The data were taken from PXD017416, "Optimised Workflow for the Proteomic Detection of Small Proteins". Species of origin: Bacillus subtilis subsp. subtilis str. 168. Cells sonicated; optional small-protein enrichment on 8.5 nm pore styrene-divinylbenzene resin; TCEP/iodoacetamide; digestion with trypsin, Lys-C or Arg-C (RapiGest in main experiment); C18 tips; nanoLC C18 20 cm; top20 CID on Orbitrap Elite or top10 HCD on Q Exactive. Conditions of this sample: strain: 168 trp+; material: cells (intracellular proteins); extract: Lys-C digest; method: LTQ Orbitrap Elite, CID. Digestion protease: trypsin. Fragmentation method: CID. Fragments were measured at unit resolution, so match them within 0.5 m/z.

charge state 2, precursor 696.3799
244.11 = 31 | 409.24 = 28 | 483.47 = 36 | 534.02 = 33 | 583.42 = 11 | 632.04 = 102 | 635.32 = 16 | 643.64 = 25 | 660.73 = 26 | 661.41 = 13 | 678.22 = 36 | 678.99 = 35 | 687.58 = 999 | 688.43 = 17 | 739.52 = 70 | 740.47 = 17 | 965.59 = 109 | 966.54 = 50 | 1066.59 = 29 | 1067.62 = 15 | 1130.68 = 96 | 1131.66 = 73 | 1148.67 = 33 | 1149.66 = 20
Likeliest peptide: EPVTPEPRIEPK (99%)
PTMs: none
Elemental formula: C62H102N16O20
Mass error: -0.3 ppm
Measured neutral mass: 1390.745 Da
Peak labels: 244.11 y2, 739.52 y6, 965.59 y8, 483.47 y8++, 1066.59 y9, 534.02 y9++, 632.04 y11++, 409.24 b4-H2O, 635.32 b6-H2O, 1130.68 b10-H2O, 687.58 parent-H2O++, 740.47 y6 isotope, 966.54 y8 isotope, 1067.62 y9 isotope